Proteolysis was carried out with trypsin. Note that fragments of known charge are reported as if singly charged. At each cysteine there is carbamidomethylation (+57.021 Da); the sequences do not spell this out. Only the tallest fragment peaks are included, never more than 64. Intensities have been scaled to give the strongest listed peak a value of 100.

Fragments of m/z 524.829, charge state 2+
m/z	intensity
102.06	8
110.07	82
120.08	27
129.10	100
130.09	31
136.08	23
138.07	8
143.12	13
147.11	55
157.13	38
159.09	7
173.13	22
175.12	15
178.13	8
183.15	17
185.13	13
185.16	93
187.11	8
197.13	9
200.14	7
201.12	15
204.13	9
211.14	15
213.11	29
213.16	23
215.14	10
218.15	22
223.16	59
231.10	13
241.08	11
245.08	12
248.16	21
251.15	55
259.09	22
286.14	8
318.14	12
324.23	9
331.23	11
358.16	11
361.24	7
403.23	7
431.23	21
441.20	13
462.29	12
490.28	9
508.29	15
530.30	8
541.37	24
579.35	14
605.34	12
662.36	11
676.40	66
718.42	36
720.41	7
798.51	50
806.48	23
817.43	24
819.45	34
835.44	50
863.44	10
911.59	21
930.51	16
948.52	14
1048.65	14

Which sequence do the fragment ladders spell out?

The precursor ion (m/z 524.829, charge 2+) has a neutral mass of 1047.643 Da.

From the C-terminus, the y series, with water plus one proton (19.018) as its origin:
y1 147.11: +128.09 = K
y2 218.15: +71.04 = A
y3 331.23: +113.08 = L/I
y5 541.37: +210.14 = possibly L/I + P (order not shown)
y? 798.51: +257.14 = possibly E + K, or R + T (order not shown)
y? 911.59: +113.08 = L/I
From the final y ion to the whole peptide (MH+): 137.06 = H

b ladder (N-terminus first), start = proton (1.007):
b2 251.15: +250.14 = possibly H + L/I (order not shown)
b? 508.29: +257.14 = possibly E + K, or R + T (order not shown)
b? 605.34: +97.05 = P
b? 718.42: +113.08 = L/I
End of the b ladder to MH+ - H2O: 312.22 = tentatively R + R

That gives HL<gap 257.14>PLLAK; these steps do not settle the rest. L is written for L/I.

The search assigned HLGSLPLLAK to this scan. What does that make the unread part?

257.14 Da is GSL, whose residues add up to 257.138.
The peptide's calculated mass is 1047.644 Da.

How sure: 99%
Peak labels:
mz,ion
110.07,immonium H
129.10,y1-H2O
130.09,y1-NH3
147.11,y1
200.14,y2-H2O
201.12,y2-NH3
218.15,y2
223.16,a2
251.15,b2
324.23,int LPL
331.23,y3
490.28,b5-H2O
508.29,b5
541.37,y5
605.34,b6
718.42,b7
798.51,y8
911.59,y9
1048.65,parent